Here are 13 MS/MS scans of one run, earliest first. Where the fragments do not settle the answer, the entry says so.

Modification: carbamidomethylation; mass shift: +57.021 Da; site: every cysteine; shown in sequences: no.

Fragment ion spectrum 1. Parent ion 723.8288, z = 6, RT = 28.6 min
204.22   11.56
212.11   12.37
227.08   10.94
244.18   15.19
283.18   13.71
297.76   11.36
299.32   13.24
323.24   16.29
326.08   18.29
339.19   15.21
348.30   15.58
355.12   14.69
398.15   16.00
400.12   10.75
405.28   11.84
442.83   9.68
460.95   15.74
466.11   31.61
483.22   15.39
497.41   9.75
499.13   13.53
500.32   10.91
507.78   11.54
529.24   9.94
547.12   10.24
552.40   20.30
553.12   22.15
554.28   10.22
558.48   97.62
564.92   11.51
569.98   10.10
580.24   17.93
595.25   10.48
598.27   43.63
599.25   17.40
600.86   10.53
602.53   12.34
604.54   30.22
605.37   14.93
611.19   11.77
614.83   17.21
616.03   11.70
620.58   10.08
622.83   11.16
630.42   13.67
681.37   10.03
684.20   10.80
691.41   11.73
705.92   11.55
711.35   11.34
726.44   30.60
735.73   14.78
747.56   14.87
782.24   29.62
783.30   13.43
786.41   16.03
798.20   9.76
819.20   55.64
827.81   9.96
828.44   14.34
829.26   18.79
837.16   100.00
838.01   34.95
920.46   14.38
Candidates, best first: not identified

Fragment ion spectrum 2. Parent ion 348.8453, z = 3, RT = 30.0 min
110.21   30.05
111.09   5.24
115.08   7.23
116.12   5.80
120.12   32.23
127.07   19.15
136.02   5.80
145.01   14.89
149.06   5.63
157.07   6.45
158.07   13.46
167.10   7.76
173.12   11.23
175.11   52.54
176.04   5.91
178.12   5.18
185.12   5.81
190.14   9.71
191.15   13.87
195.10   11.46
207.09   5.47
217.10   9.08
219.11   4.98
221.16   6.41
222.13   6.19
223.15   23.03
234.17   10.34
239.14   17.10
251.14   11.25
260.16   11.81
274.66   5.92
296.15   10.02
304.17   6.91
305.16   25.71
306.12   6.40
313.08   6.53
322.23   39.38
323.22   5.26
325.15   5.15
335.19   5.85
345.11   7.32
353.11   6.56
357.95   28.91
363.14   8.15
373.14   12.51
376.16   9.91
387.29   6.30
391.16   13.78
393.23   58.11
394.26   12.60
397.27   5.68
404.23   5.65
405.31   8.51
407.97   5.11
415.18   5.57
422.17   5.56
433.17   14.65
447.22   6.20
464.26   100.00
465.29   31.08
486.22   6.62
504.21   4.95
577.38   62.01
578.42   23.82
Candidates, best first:
* DGGTHIAAFR | 70%
* DGGTHLAAFR | 25%
Leucine and isoleucine cannot be told apart here.
Peak labels (top candidate): 110.21 -> immonium H | 120.12 -> immonium F | 145.01 -> a2 | 158.07 -> y1-NH3 | 173.12 -> b2 | 175.11 -> y1 | 239.14 -> y6^3 | 304.17 -> y2-H2O | 305.16 -> y2-NH3 | 322.23 -> y2 | 357.95 -> y6^2 | 393.23 -> y3 | 394.26 -> y3+i | 447.22 -> y4-NH3 | 464.26 -> y4 | 577.38 -> y5 | 578.42 -> y5+i

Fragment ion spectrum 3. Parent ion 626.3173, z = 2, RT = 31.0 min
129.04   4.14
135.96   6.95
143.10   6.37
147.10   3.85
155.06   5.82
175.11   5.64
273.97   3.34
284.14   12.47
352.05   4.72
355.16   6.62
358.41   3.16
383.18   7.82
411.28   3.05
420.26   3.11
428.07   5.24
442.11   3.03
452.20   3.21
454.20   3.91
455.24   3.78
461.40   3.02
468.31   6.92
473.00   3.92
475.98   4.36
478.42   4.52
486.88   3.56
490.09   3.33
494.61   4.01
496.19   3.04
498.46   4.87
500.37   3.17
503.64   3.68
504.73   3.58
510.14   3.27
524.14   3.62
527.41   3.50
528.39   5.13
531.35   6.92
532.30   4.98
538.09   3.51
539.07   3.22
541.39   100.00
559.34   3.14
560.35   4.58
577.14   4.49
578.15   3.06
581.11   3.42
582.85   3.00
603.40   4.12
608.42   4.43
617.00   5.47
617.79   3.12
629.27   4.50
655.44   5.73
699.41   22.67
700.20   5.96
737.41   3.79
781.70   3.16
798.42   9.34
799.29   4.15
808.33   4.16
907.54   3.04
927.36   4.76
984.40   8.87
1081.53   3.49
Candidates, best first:
* GLPGEVACGHVR | 99%
Peak labels: 143.10 -> a2 | 175.11 -> y1 | 411.28 -> y3 | 454.20 -> b5 | 468.31 -> y4 | 541.39 -> y10^2 | 699.41 -> y6 | 798.42 -> y7 | 799.29 -> y7+i | 927.36 -> y8 | 984.40 -> y9 | 1081.53 -> y10

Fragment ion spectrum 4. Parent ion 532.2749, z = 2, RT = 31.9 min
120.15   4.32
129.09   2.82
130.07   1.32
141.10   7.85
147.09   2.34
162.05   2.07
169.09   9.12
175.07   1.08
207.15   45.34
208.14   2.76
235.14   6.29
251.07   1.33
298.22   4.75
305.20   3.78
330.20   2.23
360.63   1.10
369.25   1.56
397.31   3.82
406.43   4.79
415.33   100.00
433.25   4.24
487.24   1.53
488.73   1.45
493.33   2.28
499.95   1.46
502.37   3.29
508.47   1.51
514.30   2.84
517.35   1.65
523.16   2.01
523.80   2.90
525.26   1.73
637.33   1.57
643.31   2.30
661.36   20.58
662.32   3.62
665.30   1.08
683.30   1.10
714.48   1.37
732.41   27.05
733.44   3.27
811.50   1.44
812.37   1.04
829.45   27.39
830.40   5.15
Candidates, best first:
* SFPAEVQGTK | 99%
Peak labels: 120.15 -> immonium F | 129.09 -> y1-H2O | 147.09 -> y1 | 207.15 -> a2 | 235.14 -> b2 | 305.20 -> y3 | 415.33 -> y8^2 | 433.25 -> y4 | 643.31 -> y6-H2O | 661.36 -> y6 | 662.32 -> y6+i | 732.41 -> y7 | 733.44 -> y7+i | 829.45 -> y8 | 830.40 -> y8+i

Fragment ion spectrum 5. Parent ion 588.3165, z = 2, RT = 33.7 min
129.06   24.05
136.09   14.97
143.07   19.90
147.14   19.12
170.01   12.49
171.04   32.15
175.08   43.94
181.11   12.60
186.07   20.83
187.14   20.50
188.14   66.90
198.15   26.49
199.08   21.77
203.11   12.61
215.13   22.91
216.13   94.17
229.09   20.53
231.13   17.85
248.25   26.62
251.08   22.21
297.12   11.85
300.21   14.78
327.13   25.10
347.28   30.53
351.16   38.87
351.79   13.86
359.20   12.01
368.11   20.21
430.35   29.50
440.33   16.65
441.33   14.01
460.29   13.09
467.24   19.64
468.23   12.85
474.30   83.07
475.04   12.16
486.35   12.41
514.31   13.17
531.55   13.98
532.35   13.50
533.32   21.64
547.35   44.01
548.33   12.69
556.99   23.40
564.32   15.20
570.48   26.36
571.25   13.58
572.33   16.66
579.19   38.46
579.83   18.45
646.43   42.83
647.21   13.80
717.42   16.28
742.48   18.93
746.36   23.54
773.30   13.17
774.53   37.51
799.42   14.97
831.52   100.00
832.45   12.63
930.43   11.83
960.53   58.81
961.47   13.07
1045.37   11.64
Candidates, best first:
* NTEGGAVSIVTK | 99%
Peak labels: 129.06 -> y1-H2O | 147.14 -> y1 | 188.14 -> a2 | 198.15 -> b2-H2O | 216.13 -> b2 | 231.13 -> y2-NH3 | 248.25 -> y2 | 327.13 -> b3-H2O | 347.28 -> y3 | 359.20 -> y7^2 | 460.29 -> y4 | 531.55 -> y11^2 | 547.35 -> y5 | 548.33 -> y5+i | 579.19 -> precursor-H2O^2 | 646.43 -> y6 | 717.42 -> y7 | 774.53 -> y8 | 831.52 -> y9 | 832.45 -> y9+i | 960.53 -> y10 | 961.47 -> y10+i

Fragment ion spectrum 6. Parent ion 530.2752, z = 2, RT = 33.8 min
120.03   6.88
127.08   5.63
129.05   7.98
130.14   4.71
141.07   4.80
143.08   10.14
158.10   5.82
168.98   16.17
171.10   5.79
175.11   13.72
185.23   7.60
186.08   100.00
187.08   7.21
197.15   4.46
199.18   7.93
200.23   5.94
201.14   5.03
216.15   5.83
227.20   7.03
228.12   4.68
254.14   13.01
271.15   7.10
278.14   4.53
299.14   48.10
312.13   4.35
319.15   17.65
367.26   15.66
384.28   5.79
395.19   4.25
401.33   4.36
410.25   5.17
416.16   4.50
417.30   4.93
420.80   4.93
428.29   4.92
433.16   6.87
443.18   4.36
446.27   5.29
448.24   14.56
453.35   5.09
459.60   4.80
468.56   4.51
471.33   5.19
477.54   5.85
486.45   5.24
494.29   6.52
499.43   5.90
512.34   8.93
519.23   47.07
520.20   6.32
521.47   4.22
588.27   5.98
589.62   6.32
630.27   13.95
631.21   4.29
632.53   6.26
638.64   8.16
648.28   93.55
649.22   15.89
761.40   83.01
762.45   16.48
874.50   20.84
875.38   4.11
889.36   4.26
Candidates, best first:
* ANILEAEGSR | 99%
Peak labels: 168.98 -> b2-NH3 | 175.11 -> y1 | 186.08 -> b2 | 271.15 -> a3 | 299.14 -> b3 | 319.15 -> y3 | 384.28 -> a4 | 395.19 -> b4-NH3 | 448.24 -> y4 | 519.23 -> y5 | 520.20 -> y5+i | 630.27 -> y6-H2O | 648.28 -> y6 | 649.22 -> y6+i | 761.40 -> y7 | 762.45 -> y7+i | 874.50 -> y8 | 875.38 -> y8+i

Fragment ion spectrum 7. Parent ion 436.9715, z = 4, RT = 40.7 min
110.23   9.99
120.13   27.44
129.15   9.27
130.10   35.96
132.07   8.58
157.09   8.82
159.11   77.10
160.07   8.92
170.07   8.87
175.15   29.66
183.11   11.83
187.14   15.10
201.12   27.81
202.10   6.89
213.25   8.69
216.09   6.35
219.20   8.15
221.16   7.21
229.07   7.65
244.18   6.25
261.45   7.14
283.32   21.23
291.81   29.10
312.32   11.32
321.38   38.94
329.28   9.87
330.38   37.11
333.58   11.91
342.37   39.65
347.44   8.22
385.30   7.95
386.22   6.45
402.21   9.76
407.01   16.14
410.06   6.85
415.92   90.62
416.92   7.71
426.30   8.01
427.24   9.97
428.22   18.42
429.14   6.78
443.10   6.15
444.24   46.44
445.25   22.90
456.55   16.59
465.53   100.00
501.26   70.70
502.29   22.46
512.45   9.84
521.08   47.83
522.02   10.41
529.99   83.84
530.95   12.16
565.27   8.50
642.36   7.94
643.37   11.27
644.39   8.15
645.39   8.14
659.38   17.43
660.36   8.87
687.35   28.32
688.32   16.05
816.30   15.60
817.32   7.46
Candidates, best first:
* RTADGWEVFTHGGRR | 99%
Peak labels: 110.23 -> immonium H | 120.13 -> immonium F | 129.15 -> a1 | 157.09 -> y1-H2O | 159.11 -> immonium W | 175.15 -> y1 | 291.81 -> y5^2 | 329.28 -> b3 | 342.37 -> y6^2 | 415.92 -> y7^2 | 427.24 -> b4-NH3 or y4-H2O | 444.24 -> b4 | 445.25 -> y4 | 465.53 -> y8^2 | 501.26 -> b5 | 502.29 -> b5+i | 529.99 -> y9^2 | 565.27 -> y5-NH3 | 659.38 -> a6 | 687.35 -> b6 | 688.32 -> b6+i | 816.30 -> b7 | 817.32 -> b7+i

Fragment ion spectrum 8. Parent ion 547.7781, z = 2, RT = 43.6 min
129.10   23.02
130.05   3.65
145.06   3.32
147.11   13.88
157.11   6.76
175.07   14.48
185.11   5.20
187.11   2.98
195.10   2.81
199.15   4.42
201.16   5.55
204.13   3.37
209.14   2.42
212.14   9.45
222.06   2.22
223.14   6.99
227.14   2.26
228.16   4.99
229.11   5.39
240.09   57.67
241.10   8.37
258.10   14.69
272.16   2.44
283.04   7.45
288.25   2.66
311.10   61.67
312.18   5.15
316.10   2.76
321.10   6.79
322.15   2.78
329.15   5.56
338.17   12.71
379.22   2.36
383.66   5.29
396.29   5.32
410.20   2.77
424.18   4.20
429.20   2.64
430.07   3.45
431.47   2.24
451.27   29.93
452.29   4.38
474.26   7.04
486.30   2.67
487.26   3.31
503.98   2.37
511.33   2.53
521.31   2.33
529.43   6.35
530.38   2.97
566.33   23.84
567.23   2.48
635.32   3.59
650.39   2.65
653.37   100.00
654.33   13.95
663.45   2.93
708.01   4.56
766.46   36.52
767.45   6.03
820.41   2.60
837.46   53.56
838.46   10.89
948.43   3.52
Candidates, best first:
* EQALSDIYR | 99%
Peak labels: 157.11 -> y1-H2O | 175.07 -> y1 | 240.09 -> b2-H2O | 258.10 -> b2 | 311.10 -> b3-H2O | 329.15 -> b3 | 338.17 -> y2 | 424.18 -> b4-H2O | 451.27 -> y3 | 452.29 -> y3+i | 511.33 -> b5-H2O | 566.33 -> y4 | 567.23 -> y4+i | 635.32 -> y5-H2O | 653.37 -> y5 | 654.33 -> y5+i | 766.46 -> y6 | 767.45 -> y6+i | 820.41 -> y7-NH3 | 837.46 -> y7 | 838.46 -> y7+i

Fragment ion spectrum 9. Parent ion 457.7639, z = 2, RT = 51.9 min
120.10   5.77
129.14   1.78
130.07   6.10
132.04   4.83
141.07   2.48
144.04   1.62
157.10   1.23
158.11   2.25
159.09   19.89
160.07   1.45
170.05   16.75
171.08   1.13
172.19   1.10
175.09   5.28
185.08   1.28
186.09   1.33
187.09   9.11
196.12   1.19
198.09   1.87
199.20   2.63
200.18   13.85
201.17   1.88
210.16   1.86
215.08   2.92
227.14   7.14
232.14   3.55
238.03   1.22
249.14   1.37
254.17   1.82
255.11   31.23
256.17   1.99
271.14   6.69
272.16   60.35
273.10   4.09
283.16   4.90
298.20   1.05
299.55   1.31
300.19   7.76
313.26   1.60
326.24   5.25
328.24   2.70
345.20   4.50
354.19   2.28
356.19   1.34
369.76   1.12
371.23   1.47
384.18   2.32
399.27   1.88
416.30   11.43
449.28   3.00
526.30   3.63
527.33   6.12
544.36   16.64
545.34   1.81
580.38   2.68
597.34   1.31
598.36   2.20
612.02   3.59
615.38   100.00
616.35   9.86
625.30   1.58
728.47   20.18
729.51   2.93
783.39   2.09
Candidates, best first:
* WIAQALGR | 99%
Peak labels: 158.11 -> y1-NH3 | 175.09 -> y1 | 215.08 -> y2-NH3 | 232.14 -> y2 | 272.16 -> a2 | 300.19 -> b2 | 328.24 -> y3-NH3 | 345.20 -> y3 | 416.30 -> y4 | 526.30 -> y5-H2O | 527.33 -> y5-NH3 | 544.36 -> y5 | 545.34 -> y5+i | 598.36 -> y6-NH3 | 615.38 -> y6 | 616.35 -> y6+i | 728.47 -> y7 | 729.51 -> y7+i

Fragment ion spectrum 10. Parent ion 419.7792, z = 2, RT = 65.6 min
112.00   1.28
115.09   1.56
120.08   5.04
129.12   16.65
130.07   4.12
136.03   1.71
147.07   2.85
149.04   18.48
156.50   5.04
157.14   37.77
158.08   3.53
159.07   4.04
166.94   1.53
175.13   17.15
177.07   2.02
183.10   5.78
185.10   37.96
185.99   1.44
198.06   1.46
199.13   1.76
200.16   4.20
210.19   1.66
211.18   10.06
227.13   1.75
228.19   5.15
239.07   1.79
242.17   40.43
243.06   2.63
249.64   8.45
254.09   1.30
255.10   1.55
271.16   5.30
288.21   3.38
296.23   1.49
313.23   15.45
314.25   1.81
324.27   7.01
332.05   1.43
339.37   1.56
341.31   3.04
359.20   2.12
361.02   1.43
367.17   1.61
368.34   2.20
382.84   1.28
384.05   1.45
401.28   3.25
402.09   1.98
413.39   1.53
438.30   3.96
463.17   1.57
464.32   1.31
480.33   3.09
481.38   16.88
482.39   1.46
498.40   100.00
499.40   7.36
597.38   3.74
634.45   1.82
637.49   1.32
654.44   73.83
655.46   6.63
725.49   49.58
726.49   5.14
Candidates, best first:
* QVIPLIR | 75%
Peak labels: 157.14 -> y1-H2O | 175.13 -> y1 | 200.16 -> a2 | 211.18 -> b2-NH3 | 228.19 -> b2 | 249.64 -> y4^2 | 271.16 -> y2-NH3 | 288.21 -> y2 | 313.23 -> a3 | 324.27 -> b3-NH3 | 341.31 -> b3 | 401.28 -> y3 | 438.30 -> b4 | 480.33 -> y4-H2O | 481.38 -> y4-NH3 | 482.39 -> y4-NH3+i | 498.40 -> y4 | 499.40 -> y4+i

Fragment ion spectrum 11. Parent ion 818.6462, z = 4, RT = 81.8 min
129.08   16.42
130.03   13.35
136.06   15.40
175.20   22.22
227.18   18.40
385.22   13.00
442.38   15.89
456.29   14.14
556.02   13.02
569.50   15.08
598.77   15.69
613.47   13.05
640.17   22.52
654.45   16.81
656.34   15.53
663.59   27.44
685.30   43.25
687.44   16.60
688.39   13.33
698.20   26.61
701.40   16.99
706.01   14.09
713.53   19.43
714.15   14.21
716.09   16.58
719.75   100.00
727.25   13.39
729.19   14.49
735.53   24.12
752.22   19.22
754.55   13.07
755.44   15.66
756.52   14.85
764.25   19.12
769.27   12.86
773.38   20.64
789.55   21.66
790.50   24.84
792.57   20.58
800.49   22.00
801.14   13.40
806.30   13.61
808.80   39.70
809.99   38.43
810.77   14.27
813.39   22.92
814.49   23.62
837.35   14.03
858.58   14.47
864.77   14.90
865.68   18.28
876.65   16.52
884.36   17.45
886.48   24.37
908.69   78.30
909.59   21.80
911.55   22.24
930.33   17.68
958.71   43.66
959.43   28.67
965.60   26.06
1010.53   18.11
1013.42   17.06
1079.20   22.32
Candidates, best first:
* GPRAEDEEEDNTLSLAQMEETLKPQALEK | 85%
Peak labels: 129.08 -> y1-H2O | 685.30 -> y6 | 755.44 -> b7 | 808.80 -> y14^2 | 813.39 -> y7 | 814.49 -> precursor-H2O^4 | 864.77 -> b16^2 or y15^2 | 884.36 -> b8 | 908.69 -> y16^2 | 1013.42 -> b9

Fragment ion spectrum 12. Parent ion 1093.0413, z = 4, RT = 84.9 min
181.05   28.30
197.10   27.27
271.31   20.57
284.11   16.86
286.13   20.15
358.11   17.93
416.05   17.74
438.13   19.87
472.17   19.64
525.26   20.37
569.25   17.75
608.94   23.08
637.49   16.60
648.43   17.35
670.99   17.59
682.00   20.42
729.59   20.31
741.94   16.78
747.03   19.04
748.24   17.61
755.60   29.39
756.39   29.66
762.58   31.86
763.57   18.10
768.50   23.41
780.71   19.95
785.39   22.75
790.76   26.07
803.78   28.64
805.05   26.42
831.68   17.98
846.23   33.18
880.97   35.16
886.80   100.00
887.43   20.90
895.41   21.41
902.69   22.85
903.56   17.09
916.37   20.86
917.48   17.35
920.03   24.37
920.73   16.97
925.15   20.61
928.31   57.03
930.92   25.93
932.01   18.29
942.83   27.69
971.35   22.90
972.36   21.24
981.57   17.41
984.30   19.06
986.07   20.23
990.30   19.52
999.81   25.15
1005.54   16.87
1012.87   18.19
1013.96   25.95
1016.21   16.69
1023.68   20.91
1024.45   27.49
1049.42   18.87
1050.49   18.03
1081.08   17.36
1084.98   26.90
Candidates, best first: no reliable match

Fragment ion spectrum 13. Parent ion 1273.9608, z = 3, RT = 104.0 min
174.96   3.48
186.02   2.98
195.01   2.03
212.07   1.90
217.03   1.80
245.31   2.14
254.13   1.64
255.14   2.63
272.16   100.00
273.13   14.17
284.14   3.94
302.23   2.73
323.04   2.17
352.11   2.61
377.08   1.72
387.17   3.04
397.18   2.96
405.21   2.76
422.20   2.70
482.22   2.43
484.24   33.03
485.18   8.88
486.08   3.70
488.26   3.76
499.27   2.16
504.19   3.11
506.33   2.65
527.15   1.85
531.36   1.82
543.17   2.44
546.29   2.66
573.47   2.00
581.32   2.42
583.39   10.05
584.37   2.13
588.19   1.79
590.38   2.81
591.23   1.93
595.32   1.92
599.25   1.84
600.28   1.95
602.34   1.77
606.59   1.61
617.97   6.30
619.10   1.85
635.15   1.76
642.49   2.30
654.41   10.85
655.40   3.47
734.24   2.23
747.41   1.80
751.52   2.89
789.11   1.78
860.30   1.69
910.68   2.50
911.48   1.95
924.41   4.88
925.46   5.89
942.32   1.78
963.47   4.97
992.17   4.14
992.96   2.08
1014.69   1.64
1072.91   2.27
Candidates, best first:
* STLFNALTETAAAQAANYPFCTIEPNVGNVAVPDPR | 90%
Peak labels: 174.96 -> y1 | 255.14 -> y2-NH3 | 272.16 -> y2 | 284.14 -> b3-H2O | 302.23 -> b3 | 387.17 -> y3 | 484.24 -> y4 | 485.18 -> y4+i | 546.29 -> b5-NH3 | 583.39 -> y5 | 584.37 -> y5+i | 617.97 -> y12^2 | 654.41 -> y6 | 655.40 -> y6+i | 924.41 -> y9

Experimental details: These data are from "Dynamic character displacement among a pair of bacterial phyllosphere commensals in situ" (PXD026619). The study's record names Rhizobium sp. Leaf68 and Sphingomonas sp. Leaf257. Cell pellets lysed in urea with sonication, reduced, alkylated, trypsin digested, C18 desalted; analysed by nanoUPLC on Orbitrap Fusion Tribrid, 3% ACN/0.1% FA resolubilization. Peptides were produced with trypsin as the protease. The peptide ions were fragmented by HCD; the mass spectrometer was Orbitrap Fusion. MS2 resolution: low (0.5 m/z tolerance).